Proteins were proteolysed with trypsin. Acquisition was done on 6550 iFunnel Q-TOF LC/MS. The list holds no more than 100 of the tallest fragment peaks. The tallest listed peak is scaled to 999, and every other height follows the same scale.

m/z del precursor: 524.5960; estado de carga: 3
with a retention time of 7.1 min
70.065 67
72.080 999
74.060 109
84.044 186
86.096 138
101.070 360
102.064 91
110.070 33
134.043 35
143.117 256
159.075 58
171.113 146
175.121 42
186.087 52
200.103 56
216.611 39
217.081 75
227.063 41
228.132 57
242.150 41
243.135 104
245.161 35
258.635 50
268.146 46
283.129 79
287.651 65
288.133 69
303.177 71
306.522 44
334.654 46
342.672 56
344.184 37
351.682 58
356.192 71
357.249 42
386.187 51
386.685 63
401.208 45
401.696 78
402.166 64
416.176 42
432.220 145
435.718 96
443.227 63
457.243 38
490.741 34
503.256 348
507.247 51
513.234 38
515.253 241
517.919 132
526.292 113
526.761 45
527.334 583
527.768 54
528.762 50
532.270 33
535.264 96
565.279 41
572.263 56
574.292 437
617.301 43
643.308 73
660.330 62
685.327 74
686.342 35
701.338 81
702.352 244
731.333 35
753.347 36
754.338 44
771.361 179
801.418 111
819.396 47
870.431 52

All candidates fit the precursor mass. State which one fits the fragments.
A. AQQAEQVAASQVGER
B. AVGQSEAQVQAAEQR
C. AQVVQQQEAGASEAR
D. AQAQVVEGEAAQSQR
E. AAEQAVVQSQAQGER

The answer is B.

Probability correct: 0.99
Annotation:
175.12  y1
303.18  y2
432.22  y3
216.61  y3^2
503.26  y4
574.29  y5
287.65  y5^2
702.35  y6
351.68  y6^2
801.42  y7
401.21  y7^2
565.28  y10^2
701.34  y13^2
171.11  b2
228.13  b3
356.19  b4
443.23  b5
572.26  b6
643.31  b7
771.36  b8
870.43  b9
685.33  y6-NH3
342.67  y6-H2O^2
753.35  b8-H2O
754.34  b8-NH3
143.12  a2
186.09  internal GQ
200.10  internal AQ
217.08  internal SE
416.18  internal QSEA
72.08  imm(V)
84.04  imm(E-H2O)
101.07  imm(Q)